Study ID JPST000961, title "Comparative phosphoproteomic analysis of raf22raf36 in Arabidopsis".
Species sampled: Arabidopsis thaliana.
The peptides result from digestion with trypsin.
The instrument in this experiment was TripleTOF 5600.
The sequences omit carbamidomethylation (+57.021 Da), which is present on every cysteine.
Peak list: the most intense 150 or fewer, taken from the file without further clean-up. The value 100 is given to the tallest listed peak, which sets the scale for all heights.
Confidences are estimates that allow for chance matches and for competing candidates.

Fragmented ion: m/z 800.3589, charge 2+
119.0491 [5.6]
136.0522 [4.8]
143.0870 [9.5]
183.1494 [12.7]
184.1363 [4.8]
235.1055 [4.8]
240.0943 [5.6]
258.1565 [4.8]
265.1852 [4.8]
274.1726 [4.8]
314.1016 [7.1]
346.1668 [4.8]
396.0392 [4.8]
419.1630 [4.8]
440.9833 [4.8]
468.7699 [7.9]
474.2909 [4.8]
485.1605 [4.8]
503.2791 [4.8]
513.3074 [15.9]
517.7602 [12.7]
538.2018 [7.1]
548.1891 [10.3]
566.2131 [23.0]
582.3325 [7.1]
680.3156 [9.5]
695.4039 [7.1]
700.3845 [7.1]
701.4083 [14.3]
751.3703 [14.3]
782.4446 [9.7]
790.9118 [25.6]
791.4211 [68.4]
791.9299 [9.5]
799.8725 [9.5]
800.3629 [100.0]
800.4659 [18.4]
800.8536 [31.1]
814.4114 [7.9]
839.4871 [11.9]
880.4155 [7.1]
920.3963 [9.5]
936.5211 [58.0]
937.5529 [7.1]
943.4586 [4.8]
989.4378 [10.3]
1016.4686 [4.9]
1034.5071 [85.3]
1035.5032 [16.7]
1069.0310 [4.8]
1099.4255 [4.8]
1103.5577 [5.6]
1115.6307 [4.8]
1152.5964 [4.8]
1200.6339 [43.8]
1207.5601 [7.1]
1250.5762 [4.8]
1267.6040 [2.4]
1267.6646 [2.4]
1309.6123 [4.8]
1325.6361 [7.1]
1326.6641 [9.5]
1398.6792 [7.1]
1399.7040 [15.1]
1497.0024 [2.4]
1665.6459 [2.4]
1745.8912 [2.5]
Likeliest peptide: FSDSEPGSLS[+79.9663]PLQR, probability 0.99
PTMs: phosphorylation on S10
Chemical formula: C65H103N18O27P
Theoretical neutral mass: 1598.6978 Da
Precursor mass error: +3.4 ppm
Intensity explained: 38%
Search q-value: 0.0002
Residues whose order the peaks leave open: F1-S2, S4-E5, P6-G7, S8-L9, P11-R14
Fragment ions: 235.1055 (b2), 419.1630 (b4-18), 468.7699 (y9-98^2), 513.3074 (y4), 517.7602 (y9^2), 548.1891 (b5-18), 566.2131 (b5), 582.3325 (y5-98), 680.3156 (y5), 751.3703 (precursor-98^2), 782.4446 (y7-98), 839.4871 (y8-98), 880.4155 (y7), 920.3963 (b9), 936.5211 (y9-98), 989.4378 (b10-98), 1034.5071 (y9), 1035.5032 (y9 13C), 1152.5964 (y11-98), 1250.5762 (y11), 1267.6040 (y12-98)